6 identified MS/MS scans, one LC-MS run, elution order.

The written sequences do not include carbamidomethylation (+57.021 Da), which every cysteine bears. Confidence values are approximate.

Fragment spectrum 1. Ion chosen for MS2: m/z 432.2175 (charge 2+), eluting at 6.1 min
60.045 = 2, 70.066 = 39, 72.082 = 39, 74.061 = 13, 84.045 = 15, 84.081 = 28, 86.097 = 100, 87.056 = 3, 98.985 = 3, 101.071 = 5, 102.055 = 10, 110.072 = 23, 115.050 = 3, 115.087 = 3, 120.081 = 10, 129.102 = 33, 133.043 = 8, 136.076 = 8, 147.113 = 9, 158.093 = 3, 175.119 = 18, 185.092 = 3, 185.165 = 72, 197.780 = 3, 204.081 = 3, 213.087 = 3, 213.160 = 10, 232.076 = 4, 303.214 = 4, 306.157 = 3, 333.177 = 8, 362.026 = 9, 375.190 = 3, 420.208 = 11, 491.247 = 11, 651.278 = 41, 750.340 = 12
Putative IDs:
1. LVCASGEK, probability 99%
PTMs: only the fixed ones; Calculated monoisotopic mass: 862.4219 Da; Protein's organism: Myxococcus xanthus; Observed mass: 862.420 Da
Assigned peaks:
60.045 = 2 imm S, 70.066 = 39 unknown, 72.082 = 39 imm V, 74.061 = 13 unknown, 84.045 = 15 imm E-H2O, 84.081 = 28 imm K-NH3, 86.097 = 100 imm L/I, 87.056 = 3 unknown, 98.985 = 3 unknown, 101.071 = 5 unknown, 102.055 = 10 imm E, 110.072 = 23 unknown, 115.050 = 3 unknown, 115.087 = 3 unknown, 120.081 = 10 unknown, 129.102 = 33 y1-H2O, 133.043 = 8 imm C(cam), 136.076 = 8 unknown, 147.113 = 9 y1, 158.093 = 3 unknown, 175.119 = 18 unknown, 185.092 = 3 unknown, 185.165 = 72 a2, 197.780 = 3 unknown, 204.081 = 3 CA-CO internal, 213.087 = 3 unknown, 213.160 = 10 b2, 232.076 = 4 CA internal, 303.214 = 4 unknown, 306.157 = 3 unknown, 333.177 = 8 y3, 362.026 = 9 unknown, 375.190 = 3 unknown, 420.208 = 11 y4, 491.247 = 11 y5, 651.278 = 41 y6, 750.340 = 12 y7

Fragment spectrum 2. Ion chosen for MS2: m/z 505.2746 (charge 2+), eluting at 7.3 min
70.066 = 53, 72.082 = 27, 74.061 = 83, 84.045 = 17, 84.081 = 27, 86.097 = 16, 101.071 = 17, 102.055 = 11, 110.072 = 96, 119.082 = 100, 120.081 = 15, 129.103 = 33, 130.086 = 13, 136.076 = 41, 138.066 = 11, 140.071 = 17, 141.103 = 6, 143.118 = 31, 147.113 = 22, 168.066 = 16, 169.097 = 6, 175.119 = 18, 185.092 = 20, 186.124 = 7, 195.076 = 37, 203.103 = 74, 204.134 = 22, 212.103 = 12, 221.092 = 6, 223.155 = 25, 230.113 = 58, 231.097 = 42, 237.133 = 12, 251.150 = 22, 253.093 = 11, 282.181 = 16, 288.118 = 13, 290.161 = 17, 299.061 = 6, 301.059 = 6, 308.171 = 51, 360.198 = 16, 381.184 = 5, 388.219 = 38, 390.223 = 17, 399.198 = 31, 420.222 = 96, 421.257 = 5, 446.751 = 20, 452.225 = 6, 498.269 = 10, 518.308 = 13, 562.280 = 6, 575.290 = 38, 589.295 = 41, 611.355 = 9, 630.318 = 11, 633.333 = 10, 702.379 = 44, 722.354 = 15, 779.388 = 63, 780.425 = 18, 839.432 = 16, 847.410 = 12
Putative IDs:
1. AVHISNPSGK, probability 99%
PTMs: none; Calculated monoisotopic mass: 1008.5352 Da; Protein's organism: Myxococcus xanthus; Observed mass: 1008.535 Da
Assigned peaks:
70.066 = 53 imm P, 72.082 = 27 imm V, 74.061 = 83 unknown, 84.045 = 17 unknown, 84.081 = 27 imm K-NH3, 86.097 = 16 imm L/I, 101.071 = 17 unknown, 102.055 = 11 unknown, 110.072 = 96 imm H, 119.082 = 100 unknown, 120.081 = 15 unknown, 129.103 = 33 y1-H2O, 130.086 = 13 y1-NH3, 136.076 = 41 unknown, 138.066 = 11 unknown, 140.071 = 17 unknown, 141.103 = 6 unknown, 143.118 = 31 a2, 147.113 = 22 y1, 168.066 = 16 unknown, 169.097 = 6 unknown, 175.119 = 18 unknown, 185.092 = 20 unknown, 186.124 = 7 y2-H2O, 195.076 = 37 unknown, 203.103 = 74 unknown, 204.134 = 22 y2, 212.103 = 12 unknown, 221.092 = 6 unknown, 223.155 = 25 unknown, 230.113 = 58 unknown, 231.097 = 42 unknown, 237.133 = 12 unknown, 251.150 = 22 unknown, 253.093 = 11 unknown, 282.181 = 16 unknown, 288.118 = 13 unknown, 290.161 = 17 b3-H2O, 299.061 = 6 unknown, 301.059 = 6 unknown, 308.171 = 51 b3, 360.198 = 16 b7++, 381.184 = 5 unknown, 388.219 = 38 y4, 390.223 = 17 unknown, 399.198 = 31 unknown, 420.222 = 96 y8++, 421.257 = 5 b4, 446.751 = 20 unknown, 452.225 = 6 HISN internal, 498.269 = 10 unknown, 518.308 = 13 unknown, 562.280 = 6 unknown, 575.290 = 38 unknown, 589.295 = 41 y6, 611.355 = 9 unknown, 630.318 = 11 unknown, 633.333 = 10 unknown, 702.379 = 44 y7, 722.354 = 15 unknown, 779.388 = 63 unknown, 780.425 = 18 unknown, 839.432 = 16 y8, 847.410 = 12 unknown

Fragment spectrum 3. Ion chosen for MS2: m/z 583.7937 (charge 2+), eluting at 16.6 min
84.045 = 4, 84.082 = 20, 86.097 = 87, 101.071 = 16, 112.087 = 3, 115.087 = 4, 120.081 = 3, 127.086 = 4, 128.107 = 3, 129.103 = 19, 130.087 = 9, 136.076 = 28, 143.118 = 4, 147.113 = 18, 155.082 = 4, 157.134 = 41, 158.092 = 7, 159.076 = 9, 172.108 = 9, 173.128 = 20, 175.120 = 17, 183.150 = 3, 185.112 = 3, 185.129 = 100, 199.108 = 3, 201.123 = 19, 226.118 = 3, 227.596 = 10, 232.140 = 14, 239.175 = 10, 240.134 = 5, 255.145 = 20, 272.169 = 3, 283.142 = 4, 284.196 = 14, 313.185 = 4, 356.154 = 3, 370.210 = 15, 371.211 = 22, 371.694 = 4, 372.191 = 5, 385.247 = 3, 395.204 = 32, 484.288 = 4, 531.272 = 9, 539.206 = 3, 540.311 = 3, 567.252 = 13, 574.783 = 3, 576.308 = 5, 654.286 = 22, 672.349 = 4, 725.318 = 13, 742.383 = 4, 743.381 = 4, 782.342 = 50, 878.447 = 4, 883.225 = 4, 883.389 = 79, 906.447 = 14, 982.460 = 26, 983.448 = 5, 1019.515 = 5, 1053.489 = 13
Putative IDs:
1. IAVTGASGDYGR, probability 99%
PTMs: none; Calculated monoisotopic mass: 1165.5728 Da; Protein's organism: Myxococcus xanthus; Observed mass: 1165.573 Da
Assigned peaks:
84.045 = 4 unknown, 84.082 = 20 unknown, 86.097 = 87 imm L/I, 101.071 = 16 unknown, 112.087 = 3 imm R-NH3, 115.087 = 4 unknown, 120.081 = 3 unknown, 127.086 = 4 unknown, 128.107 = 3 unknown, 129.103 = 19 unknown, 130.087 = 9 unknown, 136.076 = 28 imm Y, 143.118 = 4 unknown, 147.113 = 18 unknown, 155.082 = 4 unknown, 157.134 = 41 a2, 158.092 = 7 y1-NH3, 159.076 = 9 TG internal, 172.108 = 9 unknown, 173.128 = 20 VT-CO internal, 175.120 = 17 y1, 183.150 = 3 unknown, 185.112 = 3 unknown, 185.129 = 100 b2, 199.108 = 3 unknown, 201.123 = 19 VT internal, 226.118 = 3 unknown, 227.596 = 10 unknown, 232.140 = 14 y2, 239.175 = 10 unknown, 240.134 = 5 unknown, 255.145 = 20 unknown, 272.169 = 3 unknown, 283.142 = 4 unknown, 284.196 = 14 b3, 313.185 = 4 unknown, 356.154 = 3 unknown, 370.210 = 15 unknown, 371.211 = 22 unknown, 371.694 = 4 unknown, 372.191 = 5 unknown, 385.247 = 3 b4, 395.204 = 32 y3, 484.288 = 4 unknown, 531.272 = 9 unknown, 539.206 = 3 unknown, 540.311 = 3 unknown, 567.252 = 13 y5, 574.783 = 3 parent-H2O++, 576.308 = 5 unknown, 654.286 = 22 y6, 672.349 = 4 unknown, 725.318 = 13 y7, 742.383 = 4 unknown, 743.381 = 4 unknown, 782.342 = 50 y8, 878.447 = 4 unknown, 883.225 = 4 unknown, 883.389 = 79 y9, 906.447 = 14 unknown, 982.460 = 26 y10, 983.448 = 5 unknown, 1019.515 = 5 unknown, 1053.489 = 13 y11

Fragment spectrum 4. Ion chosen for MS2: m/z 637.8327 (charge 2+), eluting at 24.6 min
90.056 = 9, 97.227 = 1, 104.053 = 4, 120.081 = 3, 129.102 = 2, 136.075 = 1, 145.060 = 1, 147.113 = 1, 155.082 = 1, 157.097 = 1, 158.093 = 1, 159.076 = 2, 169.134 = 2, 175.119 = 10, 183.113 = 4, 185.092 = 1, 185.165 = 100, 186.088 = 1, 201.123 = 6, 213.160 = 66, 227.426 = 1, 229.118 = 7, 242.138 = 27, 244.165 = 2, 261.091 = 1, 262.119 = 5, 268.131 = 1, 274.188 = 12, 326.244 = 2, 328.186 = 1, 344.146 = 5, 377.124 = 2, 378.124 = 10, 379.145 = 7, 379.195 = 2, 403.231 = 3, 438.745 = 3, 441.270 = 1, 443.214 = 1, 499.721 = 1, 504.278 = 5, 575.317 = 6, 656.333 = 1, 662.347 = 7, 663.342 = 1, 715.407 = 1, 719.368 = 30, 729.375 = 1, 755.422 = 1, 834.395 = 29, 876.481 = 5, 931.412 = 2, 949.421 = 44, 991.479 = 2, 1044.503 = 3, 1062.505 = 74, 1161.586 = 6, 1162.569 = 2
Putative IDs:
1. IVLDDGSATEVR, probability 99%
PTMs: none; Calculated monoisotopic mass: 1273.6514 Da; Protein's organism: Myxococcus xanthus; Observed mass: 1273.651 Da
Assigned peaks:
90.056 = 9 unknown, 97.227 = 1 unknown, 104.053 = 4 unknown, 120.081 = 3 unknown, 129.102 = 2 unknown, 136.075 = 1 unknown, 145.060 = 1 GS internal, 147.113 = 1 unknown, 155.082 = 1 unknown, 157.097 = 1 unknown, 158.093 = 1 y1-NH3, 159.076 = 2 SA internal, 169.134 = 2 unknown, 175.119 = 10 y1, 183.113 = 4 unknown, 185.092 = 1 unknown, 185.165 = 100 a2, 186.088 = 1 unknown, 201.123 = 6 LD-CO internal, 213.160 = 66 b2, 227.426 = 1 unknown, 229.118 = 7 LD internal, 242.138 = 27 unknown, 244.165 = 2 unknown, 261.091 = 1 unknown, 262.119 = 5 unknown, 268.131 = 1 unknown, 274.188 = 12 y2, 326.244 = 2 b3, 328.186 = 1 VLD internal, 344.146 = 5 LDD internal, 377.124 = 2 unknown, 378.124 = 10 unknown, 379.145 = 7 unknown, 379.195 = 2 unknown, 403.231 = 3 y3, 438.745 = 3 unknown, 441.270 = 1 b4, 443.214 = 1 VLDD internal, 499.721 = 1 unknown, 504.278 = 5 y4, 575.317 = 6 y5, 656.333 = 1 unknown, 662.347 = 7 y6, 663.342 = 1 unknown, 715.407 = 1 unknown, 719.368 = 30 y7, 729.375 = 1 unknown, 755.422 = 1 unknown, 834.395 = 29 y8, 876.481 = 5 unknown, 931.412 = 2 y9-H2O, 949.421 = 44 y9, 991.479 = 2 unknown, 1044.503 = 3 y10-H2O, 1062.505 = 74 y10, 1161.586 = 6 unknown, 1162.569 = 2 unknown

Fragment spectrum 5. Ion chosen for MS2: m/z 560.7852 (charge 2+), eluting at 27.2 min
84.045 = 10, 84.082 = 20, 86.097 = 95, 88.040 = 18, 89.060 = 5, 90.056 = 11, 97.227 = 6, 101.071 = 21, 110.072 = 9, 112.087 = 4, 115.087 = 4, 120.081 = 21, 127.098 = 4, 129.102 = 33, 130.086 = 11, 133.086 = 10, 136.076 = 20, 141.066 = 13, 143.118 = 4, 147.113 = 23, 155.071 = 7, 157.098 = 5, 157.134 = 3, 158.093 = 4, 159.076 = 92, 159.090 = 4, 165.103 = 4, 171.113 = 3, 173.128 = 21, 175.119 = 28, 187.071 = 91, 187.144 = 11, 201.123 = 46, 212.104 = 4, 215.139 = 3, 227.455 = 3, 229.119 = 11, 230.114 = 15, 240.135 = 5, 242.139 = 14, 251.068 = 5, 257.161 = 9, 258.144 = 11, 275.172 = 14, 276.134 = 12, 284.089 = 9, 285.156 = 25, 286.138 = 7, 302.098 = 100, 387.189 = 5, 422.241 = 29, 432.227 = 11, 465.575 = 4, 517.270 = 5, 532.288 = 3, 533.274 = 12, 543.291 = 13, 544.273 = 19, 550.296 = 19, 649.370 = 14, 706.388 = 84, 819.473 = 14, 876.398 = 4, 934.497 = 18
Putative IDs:
1. DADIGVQFQK, probability 99%
PTMs: none; Calculated monoisotopic mass: 1119.5560 Da; Protein's organism: Myxococcus xanthus; Observed mass: 1119.556 Da
Assigned peaks:
84.045 = 10 imm Q-NH3, 84.082 = 20 imm K-NH3, 86.097 = 95 imm L/I, 88.040 = 18 a1, 89.060 = 5 unknown, 90.056 = 11 unknown, 97.227 = 6 unknown, 101.071 = 21 imm Q, 110.072 = 9 unknown, 112.087 = 4 unknown, 115.087 = 4 unknown, 120.081 = 21 imm F, 127.098 = 4 unknown, 129.102 = 33 y1-H2O, 130.086 = 11 y1-NH3, 133.086 = 10 unknown, 136.076 = 20 unknown, 141.066 = 13 unknown, 143.118 = 4 IG-CO internal, 147.113 = 23 y1, 155.071 = 7 unknown, 157.098 = 5 GV internal, 157.134 = 3 unknown, 158.093 = 4 unknown, 159.076 = 92 a2, 159.090 = 4 unknown, 165.103 = 4 unknown, 171.113 = 3 IG internal, 173.128 = 21 unknown, 175.119 = 28 unknown, 187.071 = 91 b2, 187.144 = 11 unknown, 201.123 = 46 DI-CO internal, 212.104 = 4 unknown, 215.139 = 3 unknown, 227.455 = 3 unknown, 229.119 = 11 DI internal, 230.114 = 15 unknown, 240.135 = 5 unknown, 242.139 = 14 unknown, 251.068 = 5 unknown, 257.161 = 9 y2-H2O, 258.144 = 11 y2-NH3, 275.172 = 14 y2, 276.134 = 12 QF internal, 284.089 = 9 b3-H2O, 285.156 = 25 GVQ internal, 286.138 = 7 DIG internal, 302.098 = 100 b3, 387.189 = 5 unknown, 422.241 = 29 y3, 432.227 = 11 GVQF internal, 465.575 = 4 unknown, 517.270 = 5 unknown, 532.288 = 3 y4-H2O, 533.274 = 12 y4-NH3, 543.291 = 13 unknown, 544.273 = 19 unknown, 550.296 = 19 y4, 649.370 = 14 y5, 706.388 = 84 y6, 819.473 = 14 y7, 876.398 = 4 unknown, 934.497 = 18 y8

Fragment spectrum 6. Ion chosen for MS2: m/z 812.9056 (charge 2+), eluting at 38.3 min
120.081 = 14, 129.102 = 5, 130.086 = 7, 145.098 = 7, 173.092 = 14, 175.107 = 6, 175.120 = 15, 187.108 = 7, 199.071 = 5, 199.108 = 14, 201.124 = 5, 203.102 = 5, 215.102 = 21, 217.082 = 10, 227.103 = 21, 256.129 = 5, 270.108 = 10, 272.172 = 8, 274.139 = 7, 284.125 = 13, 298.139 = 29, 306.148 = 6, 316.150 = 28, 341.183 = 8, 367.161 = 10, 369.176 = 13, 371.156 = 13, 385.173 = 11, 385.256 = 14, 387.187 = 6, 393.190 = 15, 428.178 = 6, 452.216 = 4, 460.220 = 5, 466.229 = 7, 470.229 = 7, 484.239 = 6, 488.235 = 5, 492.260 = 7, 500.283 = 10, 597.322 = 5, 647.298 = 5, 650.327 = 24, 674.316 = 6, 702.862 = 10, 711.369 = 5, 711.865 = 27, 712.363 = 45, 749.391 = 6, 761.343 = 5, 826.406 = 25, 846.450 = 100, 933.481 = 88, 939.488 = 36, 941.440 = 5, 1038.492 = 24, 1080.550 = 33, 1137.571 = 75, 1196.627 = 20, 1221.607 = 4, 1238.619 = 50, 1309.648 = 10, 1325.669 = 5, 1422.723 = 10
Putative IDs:
1. VDTATGFSPVGTVSMR, probability 99%
PTMs: none; Calculated monoisotopic mass: 1623.7927 Da; Protein's organism: Myxococcus xanthus; Observed mass: 1623.797 Da
Assigned peaks:
120.081 = 14 imm F, 129.102 = 5 unknown, 130.086 = 7 unknown, 145.098 = 7 TA-CO internal, 173.092 = 14 TA internal, 175.107 = 6 unknown, 175.120 = 15 y1, 187.108 = 7 a2, 199.071 = 5 DT-H2O internal, 199.108 = 14 unknown, 201.124 = 5 TV internal, 203.102 = 5 unknown, 215.102 = 21 b2, 217.082 = 10 DT internal, 227.103 = 21 unknown, 256.129 = 5 TAT-H2O internal, 270.108 = 10 unknown, 272.172 = 8 unknown, 274.139 = 7 TAT internal, 284.125 = 13 unknown, 298.139 = 29 b3-H2O, 306.148 = 6 unknown, 316.150 = 28 b3, 341.183 = 8 SPVG internal, 367.161 = 10 unknown, 369.176 = 13 b4-H2O, 371.156 = 13 unknown, 385.173 = 11 unknown, 385.256 = 14 unknown, 387.187 = 6 b4, 393.190 = 15 y3, 428.178 = 6 unknown, 452.216 = 4 unknown, 460.220 = 5 unknown, 466.229 = 7 unknown, 470.229 = 7 b5-H2O, 484.239 = 6 unknown, 488.235 = 5 b5, 492.260 = 7 y4, 500.283 = 10 unknown, 597.322 = 5 unknown, 647.298 = 5 unknown, 650.327 = 24 y6, 674.316 = 6 b7-H2O, 702.862 = 10 unknown, 711.369 = 5 unknown, 711.865 = 27 unknown, 712.363 = 45 unknown, 749.391 = 6 y7, 761.343 = 5 b8-H2O, 826.406 = 25 unknown, 846.450 = 100 y8, 933.481 = 88 y9, 939.488 = 36 unknown, 941.440 = 5 unknown, 1038.492 = 24 unknown, 1080.550 = 33 y10, 1137.571 = 75 y11, 1196.627 = 20 unknown, 1221.607 = 4 unknown, 1238.619 = 50 y12, 1309.648 = 10 y13, 1325.669 = 5 unknown, 1422.723 = 10 unknown

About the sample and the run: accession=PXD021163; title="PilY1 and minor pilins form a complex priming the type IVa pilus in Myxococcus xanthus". Organism: Myxococcus xanthus DK 1622. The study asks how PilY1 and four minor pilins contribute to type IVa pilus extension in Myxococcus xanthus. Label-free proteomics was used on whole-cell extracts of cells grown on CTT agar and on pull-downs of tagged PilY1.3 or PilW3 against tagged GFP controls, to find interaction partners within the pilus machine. Sample conditions: strain: DK1622 derivative. Protein cleavage by trypsin. The instrument was Q Exactive.